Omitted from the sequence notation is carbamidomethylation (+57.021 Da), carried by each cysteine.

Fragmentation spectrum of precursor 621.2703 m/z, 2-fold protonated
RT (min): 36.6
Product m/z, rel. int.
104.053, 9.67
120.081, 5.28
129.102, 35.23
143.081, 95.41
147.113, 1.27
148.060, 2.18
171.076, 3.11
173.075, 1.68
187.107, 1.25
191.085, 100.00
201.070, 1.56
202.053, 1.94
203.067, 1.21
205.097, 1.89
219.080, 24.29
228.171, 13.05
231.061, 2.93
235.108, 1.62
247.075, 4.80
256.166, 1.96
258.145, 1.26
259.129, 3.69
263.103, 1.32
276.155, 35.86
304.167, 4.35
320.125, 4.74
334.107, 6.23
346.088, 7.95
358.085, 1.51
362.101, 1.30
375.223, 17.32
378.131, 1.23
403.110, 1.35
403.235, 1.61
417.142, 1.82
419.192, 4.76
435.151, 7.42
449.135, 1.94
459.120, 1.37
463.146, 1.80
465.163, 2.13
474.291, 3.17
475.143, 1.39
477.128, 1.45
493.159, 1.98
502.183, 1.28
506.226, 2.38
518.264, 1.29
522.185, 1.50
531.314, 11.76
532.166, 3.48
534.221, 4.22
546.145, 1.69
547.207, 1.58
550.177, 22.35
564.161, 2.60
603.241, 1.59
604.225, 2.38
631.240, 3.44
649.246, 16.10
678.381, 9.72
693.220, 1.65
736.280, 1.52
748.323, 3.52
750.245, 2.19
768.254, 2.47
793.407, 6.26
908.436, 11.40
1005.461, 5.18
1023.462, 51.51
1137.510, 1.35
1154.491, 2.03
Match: SMDDDFGVVKE
Certainty: 99%
Calculated mass: 1240.5282 Da
Precursor error: -1.7 ppm
Intensity explained: 64%
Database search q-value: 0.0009
Source protein: Segment polarity protein dishevelled homolog DVL-3 (DVL3, Q92997)
Position in protein: 48-58
Organism: Homo sapiens
Specificity: one end was not made by the enzyme
Order taken from the database: none
Identified fragments: y1 (148.06), y2 (276.16), y3 (375.22), y4 (474.29), y5 (531.31), y6 (678.38), y7 (793.41), y8 (908.44), y9 (1023.46), y10 (1154.49), b2 (219.08), b3 (334.11), b4 (449.14), b5 (564.16), b7 (768.25), y2-H2O (258.15), y2-NH3 (259.13), y9-H2O (1005.46), b2-H2O (201.07), b5-H2O (546.15), b6-H2O (693.22), b7-H2O (750.25), a2 (191.09), int DD-CO (203.07), int FG (205.10), int VK (228.17), int DD (231.06), int DF-CO (235.11), int MD (247.08), int GVV (256.17), int DF (263.10), int FGV (304.17), int DFG (320.13), int DDD (346.09), int MDD (362.10), int DDF (378.13), int FGVV (403.24), int DFGV (419.19), int DDFG (435.15), int MDDD (477.13), int DDDF (493.16), Imm-M (104.05), Imm-F (120.08)

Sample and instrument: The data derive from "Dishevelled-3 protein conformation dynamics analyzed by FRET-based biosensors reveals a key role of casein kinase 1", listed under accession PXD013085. Organism of origin: Homo sapiens. The sample: strain: HEK293; material: immunoprecipitated FLAG-DVL3 gel band from cells; genotype: FLAG-DVL3 overexpression; extract: in-gel trypsin/chymotrypsin digest, unenriched; method: nanoLC-MS/MS DDA HCD, 65 min gradient. The protease used was trypsin. MS/MS fragmentation: HCD.